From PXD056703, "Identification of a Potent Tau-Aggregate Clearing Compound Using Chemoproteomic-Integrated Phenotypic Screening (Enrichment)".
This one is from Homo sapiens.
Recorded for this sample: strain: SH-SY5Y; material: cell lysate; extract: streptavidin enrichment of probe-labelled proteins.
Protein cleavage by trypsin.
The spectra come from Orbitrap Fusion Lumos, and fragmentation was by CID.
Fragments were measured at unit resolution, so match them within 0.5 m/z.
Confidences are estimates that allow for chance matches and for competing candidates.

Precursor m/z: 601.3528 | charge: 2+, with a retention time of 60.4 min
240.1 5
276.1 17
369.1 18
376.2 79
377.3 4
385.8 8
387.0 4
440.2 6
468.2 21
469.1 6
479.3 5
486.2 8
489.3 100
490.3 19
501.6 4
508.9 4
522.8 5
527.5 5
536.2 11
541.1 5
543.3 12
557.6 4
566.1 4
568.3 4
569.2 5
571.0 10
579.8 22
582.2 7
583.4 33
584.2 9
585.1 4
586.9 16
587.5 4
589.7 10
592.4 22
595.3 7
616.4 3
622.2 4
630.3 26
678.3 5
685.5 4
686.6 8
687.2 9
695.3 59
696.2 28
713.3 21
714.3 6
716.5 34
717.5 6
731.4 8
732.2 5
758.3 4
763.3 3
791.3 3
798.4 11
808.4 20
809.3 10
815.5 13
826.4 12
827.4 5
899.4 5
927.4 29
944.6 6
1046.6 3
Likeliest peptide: EQEVNILK[+229.1629]
Estimated confidence: confident
Error: -0.5 ppm
Matched intensity: 59%
Backbone bonds with an ion: 5 of 7
Protein match: Myosin-9 (MYH9, P35579)
Location: 1166-1173
Protein's organism: Homo sapiens
Order not shown by the fragments: E1-Q2, N5-I6
Identified fragments:
ion	m/z
b2-H2O+	240.1
b3-H2O+	369.1
y1+	376.2
y1+ isotope	377.3
b4-H2O+	468.2
b4+	486.2
y2+	489.3
y2+ isotope	490.3
b5-H2O+	582.2
precursor-H2O++	592.4
b6-H2O+	695.3
b6-H2O+ isotope	696.2
b6+	713.3
b6+ isotope	714.3
y4+	716.5
y4+ isotope	717.5
b7-H2O+	808.4
b7-H2O+ isotope	809.3
y5+	815.5
b7+	826.4
b7+ isotope	827.4
y6+	944.6